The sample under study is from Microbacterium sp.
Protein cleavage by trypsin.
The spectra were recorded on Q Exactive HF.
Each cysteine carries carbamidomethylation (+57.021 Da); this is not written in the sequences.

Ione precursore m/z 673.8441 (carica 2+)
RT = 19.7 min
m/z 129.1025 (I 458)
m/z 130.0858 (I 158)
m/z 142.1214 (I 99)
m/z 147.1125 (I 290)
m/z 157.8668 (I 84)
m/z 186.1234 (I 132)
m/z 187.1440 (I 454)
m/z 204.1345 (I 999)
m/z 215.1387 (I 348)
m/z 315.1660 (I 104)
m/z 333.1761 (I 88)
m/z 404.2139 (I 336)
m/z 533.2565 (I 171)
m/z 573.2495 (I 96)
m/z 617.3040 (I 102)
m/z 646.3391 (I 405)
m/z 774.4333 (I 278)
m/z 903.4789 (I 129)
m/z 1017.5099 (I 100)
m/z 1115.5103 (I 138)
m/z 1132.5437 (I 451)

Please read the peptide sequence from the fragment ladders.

The precursor sits at m/z 673.8441 with charge 2+, so the neutral mass is 1345.674 Da.

Start at 19.018 (water plus a proton) and follow the y series from the C-terminus:
y1 147.1125: +128.0947 = K
y2 204.1345: +57.0220 = G
y3 333.1761: +129.0416 = E
y4 404.2139: +71.0378 = A
y5 533.2565: +129.0426 = E
y6 646.3391: +113.0826 = L/I
y7 774.4333: +128.0942 = K
y8 903.4789: +129.0456 = E
y9 1017.5099: +114.0310 = N
y10 1132.5437: +115.0338 = D
Mass difference, last y ion to MH+: 214.14 = a gap that could be L/I + T

b series, read from the N-terminus, beginning at a proton (1.007):
b2 215.1387: +214.1314 = a gap that could be L/I + T
b? 573.2495: +358.1108 = a gap, not read here

The steps fix (214.1314 Da)DNEKLEAEGK, where a mass stands for residues that they leave open. I and L are not distinguished.

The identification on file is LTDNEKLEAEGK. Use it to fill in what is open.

LT weighs 214.132, for the gap of 214.1314.
Its calculated mass is 1345.673 Da, and the precursor gives 1345.674.

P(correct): 0.99
Assignments: y1-H2O 129.1025; y1-NH3 130.0858; y1 147.1125; y2-H2O 186.1234; a2 187.1440; y2 204.1345; b2 215.1387; y3-H2O 315.1660; y3 333.1761; y4 404.2139; y5 533.2565; b5 573.2495; y11++ 617.3040; y6 646.3391; y7 774.4333; y8 903.4789; y9 1017.5099; y10-NH3 1115.5103; y10 1132.5437